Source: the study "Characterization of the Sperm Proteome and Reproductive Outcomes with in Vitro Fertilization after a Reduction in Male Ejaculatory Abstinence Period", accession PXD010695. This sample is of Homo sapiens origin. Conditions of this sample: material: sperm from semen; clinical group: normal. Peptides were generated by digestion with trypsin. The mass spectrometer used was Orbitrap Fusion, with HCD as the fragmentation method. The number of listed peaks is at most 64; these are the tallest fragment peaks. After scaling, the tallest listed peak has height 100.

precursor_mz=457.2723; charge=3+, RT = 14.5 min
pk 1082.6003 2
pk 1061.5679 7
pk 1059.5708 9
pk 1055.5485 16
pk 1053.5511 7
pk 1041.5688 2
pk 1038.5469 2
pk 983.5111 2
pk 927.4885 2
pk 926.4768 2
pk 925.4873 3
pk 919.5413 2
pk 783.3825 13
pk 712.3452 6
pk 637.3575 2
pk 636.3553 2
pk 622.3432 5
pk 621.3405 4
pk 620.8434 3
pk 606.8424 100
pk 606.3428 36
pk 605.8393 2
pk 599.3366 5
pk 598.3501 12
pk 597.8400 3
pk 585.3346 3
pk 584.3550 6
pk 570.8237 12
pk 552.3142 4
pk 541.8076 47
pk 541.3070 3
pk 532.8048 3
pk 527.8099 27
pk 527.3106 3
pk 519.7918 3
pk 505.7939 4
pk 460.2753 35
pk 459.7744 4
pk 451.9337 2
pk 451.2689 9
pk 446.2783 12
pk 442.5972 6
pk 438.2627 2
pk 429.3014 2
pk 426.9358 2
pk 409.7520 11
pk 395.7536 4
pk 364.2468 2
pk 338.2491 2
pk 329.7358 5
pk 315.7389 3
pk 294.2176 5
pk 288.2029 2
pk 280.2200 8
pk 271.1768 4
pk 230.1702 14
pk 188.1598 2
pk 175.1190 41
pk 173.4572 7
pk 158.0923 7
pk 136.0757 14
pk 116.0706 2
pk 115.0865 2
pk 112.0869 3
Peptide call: (+229.16)-K(+229.16)AC(+57.02)TYIR [very high]
Modified residues: a TMT 6/10/11-plex tag on the N-terminus, a TMT 6/10/11-plex tag on K1 and carbamidomethylation on C3; Chemical formula: C55[13C]8H106N14[15N]2O15S; Theoretical neutral mass: 1368.7953 Da; Error: -0.2 ppm; Share of listed intensity explained: 42%; Order not shown by the fragments: none
Interpreted peaks: b5++ 541.8076, y1 175.1190, b4++ 460.2753, cleaved tag 230.1702, Y immonium 136.0757, y6 783.3825, b6++ 598.3501, b3++ 409.7520, y3 451.2689, y1-NH3 158.0923, y5 712.3452, b2++ 329.7358, b1++ 294.2176, y4 552.3142, y2-NH3 271.1768, R-NH3 immonium 112.0869, b5-H2O++ 532.8048, b5 1082.6003, y2 288.2029, b4 919.5413